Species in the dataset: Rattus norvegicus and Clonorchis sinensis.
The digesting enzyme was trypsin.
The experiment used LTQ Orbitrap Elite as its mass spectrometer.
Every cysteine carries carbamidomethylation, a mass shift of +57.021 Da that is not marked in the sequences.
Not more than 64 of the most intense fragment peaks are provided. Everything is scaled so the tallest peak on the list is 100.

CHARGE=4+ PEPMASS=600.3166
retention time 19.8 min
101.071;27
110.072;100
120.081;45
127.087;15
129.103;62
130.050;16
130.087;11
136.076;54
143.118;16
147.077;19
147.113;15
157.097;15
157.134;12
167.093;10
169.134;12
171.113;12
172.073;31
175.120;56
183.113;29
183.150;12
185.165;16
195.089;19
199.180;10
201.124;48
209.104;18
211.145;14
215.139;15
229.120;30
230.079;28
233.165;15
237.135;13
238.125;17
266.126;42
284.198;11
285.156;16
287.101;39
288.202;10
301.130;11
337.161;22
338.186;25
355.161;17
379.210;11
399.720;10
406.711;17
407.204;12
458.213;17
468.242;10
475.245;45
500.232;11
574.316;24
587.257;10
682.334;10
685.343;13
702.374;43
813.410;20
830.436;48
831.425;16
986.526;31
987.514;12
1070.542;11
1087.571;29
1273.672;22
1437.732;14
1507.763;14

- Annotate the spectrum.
  175.120 = y1, 338.186 = y2, 475.245 = y3, 238.125 = y3(2+), 574.316 = y4, 702.374 = y5, 830.436 = y6, 986.526 = y8, 1087.571 = y9, 1273.672 = y11, 1507.763 = y13, 229.120 = b2, 458.213 = y3-17, 685.343 = y5-17, 813.410 = y6-17, 407.204 = y6-17(2+), 1070.542 = y9-17, 201.124 = a2, 129.103 = GV-28 internal, 143.118 = GL-28 internal, 157.097 = GV internal, 167.093 = GH-28 internal, 171.113 = GL internal, 172.073 = NG internal, 195.089 = GH internal, 209.104 = HA internal, 230.079 = DN internal, 237.135 = VH internal, 266.126 = AGH internal, 284.198 = GLI internal, 285.156 = NGL internal, 287.101 = DNG internal, 301.130 = HY internal, 379.210 = IAGH internal, 101.071 = immonium Q, 110.072 = immonium H, 136.076 = immonium Y

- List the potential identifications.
  LDNGLIAGHAYSVTGVQQVHYR (near certain, 99%)

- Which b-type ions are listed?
  b2.